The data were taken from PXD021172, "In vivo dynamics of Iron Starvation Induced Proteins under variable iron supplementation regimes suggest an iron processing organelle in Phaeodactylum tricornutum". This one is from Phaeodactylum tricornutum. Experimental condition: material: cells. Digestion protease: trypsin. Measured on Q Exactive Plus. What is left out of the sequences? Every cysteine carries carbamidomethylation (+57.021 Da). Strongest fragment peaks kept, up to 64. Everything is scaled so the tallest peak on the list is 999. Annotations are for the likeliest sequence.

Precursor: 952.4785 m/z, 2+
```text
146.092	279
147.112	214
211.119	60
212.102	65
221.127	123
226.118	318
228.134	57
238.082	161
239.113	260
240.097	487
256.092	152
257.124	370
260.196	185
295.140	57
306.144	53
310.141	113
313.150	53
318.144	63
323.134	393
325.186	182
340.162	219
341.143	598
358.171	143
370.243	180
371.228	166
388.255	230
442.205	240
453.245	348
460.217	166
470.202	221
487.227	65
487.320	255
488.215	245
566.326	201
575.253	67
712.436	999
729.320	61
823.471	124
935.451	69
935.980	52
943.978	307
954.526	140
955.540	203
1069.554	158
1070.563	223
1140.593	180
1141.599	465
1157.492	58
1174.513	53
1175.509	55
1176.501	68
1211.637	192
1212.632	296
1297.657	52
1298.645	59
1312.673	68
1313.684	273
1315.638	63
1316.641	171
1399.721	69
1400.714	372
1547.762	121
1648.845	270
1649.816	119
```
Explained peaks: 147.112 (y1 +K) | 260.196 (y2 +I) | 388.255 (y3 +Q) | 487.320 (y4 +V) | 712.436 (y6 +PQ) | 954.526 (y8 +NQ) | 1069.554 (y9 +D) | 1140.593 (y10 +A) | 1211.637 (y11 +A) | 1312.673 (y12 +T) | 1399.721 (y13 +S) | 257.124 (b2 +QQ) | 358.171 (b3 +T) | 370.243 (y3-H2O) | 371.228 (y3-NH3) | 823.471 (y7-NH3) | 239.113 (b2-H2O) | 240.097 (b2-NH3) | 340.162 (b3-H2O) | 341.143 (b3-NH3) | 487.227 (b4-H2O) | 488.215 (b4-NH3) | 575.253 (b5-NH3) | 1174.513 (b11-H2O) | 1175.509 (b11-NH3) | 943.978 (prec-NH3²⁺) | 226.118 (int. QP) | 228.134 (int. QV) | 325.186 (int. PQV) | 453.245 (int. QPQV) | 566.326 (int. PQVQI)
Peptide: QQTFSTAADNQPQVQIK, 99%
Mods: none
Elemental formula: C81H130N24O29
Error: -0.6 ppm
Bonds covered: 13 of 16
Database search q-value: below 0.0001
From protein: Molecular chaperone DnaK (PTTT1_LOCUS3338, A0A8J9T522)
Observed mass: 1902.942 Da
Residues the ladder does not order: N10-Q11, P12-Q13